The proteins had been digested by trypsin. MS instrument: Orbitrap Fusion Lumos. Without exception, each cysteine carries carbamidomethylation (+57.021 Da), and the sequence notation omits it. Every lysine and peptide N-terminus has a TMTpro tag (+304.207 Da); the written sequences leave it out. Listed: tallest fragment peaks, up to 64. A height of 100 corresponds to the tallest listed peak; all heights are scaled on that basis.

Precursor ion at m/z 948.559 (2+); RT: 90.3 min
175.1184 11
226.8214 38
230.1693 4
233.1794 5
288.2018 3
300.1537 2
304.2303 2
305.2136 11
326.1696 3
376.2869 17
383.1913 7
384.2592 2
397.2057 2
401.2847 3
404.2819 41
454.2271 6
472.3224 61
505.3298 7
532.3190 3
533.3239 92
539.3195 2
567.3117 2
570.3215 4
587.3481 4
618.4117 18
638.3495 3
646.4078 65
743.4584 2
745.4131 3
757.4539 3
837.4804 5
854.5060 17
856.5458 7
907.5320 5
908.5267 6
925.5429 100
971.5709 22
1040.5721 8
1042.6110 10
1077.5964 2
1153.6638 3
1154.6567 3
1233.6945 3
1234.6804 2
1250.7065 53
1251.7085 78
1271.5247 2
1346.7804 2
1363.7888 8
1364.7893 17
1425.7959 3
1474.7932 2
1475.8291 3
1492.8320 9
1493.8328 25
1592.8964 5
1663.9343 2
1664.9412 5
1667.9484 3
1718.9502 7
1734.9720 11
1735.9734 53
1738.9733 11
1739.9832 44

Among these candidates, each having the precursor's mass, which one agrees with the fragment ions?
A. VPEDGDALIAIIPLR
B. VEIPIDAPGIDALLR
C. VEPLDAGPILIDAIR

Chosen: B (VEIPIDAPGIDALLR). b and y ions matched to peaks: 5 for A, 20 for B and 9 for C.

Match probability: 99%
Peak assignments: 175.1184 = y1; 288.2018 = y2; 401.2847 = y3; 472.3224 = y4; 587.3481 = y5; 757.4539 = y7; 854.5060 = y8; 925.5429 = y9; 1040.5721 = y10; 1153.6638 = y11; 1250.7065 = y12; 1363.7888 = y13; 1492.8320 = y14; 404.2819 = b1; 533.3239 = b2; 646.4078 = b3; 743.4584 = b4; 856.5458 = b5; 971.5709 = b6; 1042.6110 = b7; 384.2592 = y3-NH3; 570.3215 = y5-NH3; 837.4804 = y8-NH3; 907.5320 = y9-H2O; 376.2869 = a1; 505.3298 = a2; 618.4117 = a3; 300.1537 = internal IDA; 326.1696 = internal PID; 383.1913 = internal PGID; 397.2057 = internal PIDA; 454.2271 = internal PGIDA; 567.3117 = internal PGIDAL; 305.2136 = tag ion; 1251.7085 = y12 isotope